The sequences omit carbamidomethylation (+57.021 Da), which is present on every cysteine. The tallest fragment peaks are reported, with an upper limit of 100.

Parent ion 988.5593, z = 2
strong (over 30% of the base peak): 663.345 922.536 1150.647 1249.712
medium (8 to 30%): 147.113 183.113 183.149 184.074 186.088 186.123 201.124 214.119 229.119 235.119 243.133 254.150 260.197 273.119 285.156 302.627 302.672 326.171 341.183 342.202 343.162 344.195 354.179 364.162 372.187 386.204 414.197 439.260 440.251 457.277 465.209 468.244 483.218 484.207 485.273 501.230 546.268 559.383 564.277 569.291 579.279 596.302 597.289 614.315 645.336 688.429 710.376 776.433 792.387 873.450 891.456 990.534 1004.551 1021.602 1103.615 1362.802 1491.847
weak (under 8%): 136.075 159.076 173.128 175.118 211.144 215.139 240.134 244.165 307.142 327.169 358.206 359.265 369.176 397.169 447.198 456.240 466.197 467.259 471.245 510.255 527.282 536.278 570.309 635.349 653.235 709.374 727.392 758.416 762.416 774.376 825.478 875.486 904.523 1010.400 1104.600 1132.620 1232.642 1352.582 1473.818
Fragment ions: y1 +K (147.11), y2 +L (260.20), y3 +V (359.27), y5 +TV (559.38), y6 +E (688.43), y7 +H (825.48), y8 +P (922.54), y9 +V (1021.60), y10 +E (1150.65), y11 +V (1249.71), y12 +I (1362.80), y13 +E (1491.85), b2 +LS (201.12), b4 +AN (386.20), b5 +V (485.27), b6 +E (614.32), b7 +I (727.39), b13²⁺ (709.37), y8-H2O (904.52), y13-H2O (1473.82), b2-H2O (183.11), b3-H2O (254.15), b4-NH3 (369.18), b5-H2O (467.26), b5-NH3 (468.24), b6-H2O (596.30), b6-NH3 (597.29), b7-NH3 (710.38), a2 (173.13), a3 (244.17), a4 (358.21), a5 (457.28), int(SA) (159.08), int(AN) (186.09), int(NV-CO) (186.12), int(NV) (214.12), int(EI-CO) (215.14), int(VE) (229.12), int(PH) (235.12), int(EI) (243.13), int(SAN) (273.12), int(ANV) (285.16), int(EVP) (326.17), int(VEI) (342.20), int(NVE) (343.16), int(PHE) (364.16), int(SANV) (372.19), int(ANVE) (414.20), int(PHET) (465.21), int(EIVE) (471.25), int(PHETV) (564.28), int(PHETVV) (663.35)
Candidate sequences:
* LSANVEIVEVPHETVVLK (confidence 0.99)
Elemental formula: C89H150N22O28; Theoretical neutral mass: 1975.0990 Da; Precursor error: +2.6 ppm; Share of listed intensity explained: 67%; Cleavages seen: 14 of 17; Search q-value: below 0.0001; From protein: Selenide, water dikinase (EmuJ_001082900, A0A068YEX5); Position in protein: 334-351; Measured neutral mass: 1975.104 Da; Stretches of unproven order: L1-S2, A3-N4, T14-V15

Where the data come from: The specimen is from Echinococcus multilocularis. Conditions of this sample: material: metacestode vesicle tissue; method: nanoLC C18, Q Exactive, data-dependent label-free. Digest: trypsin. Fragmentation type: HCD.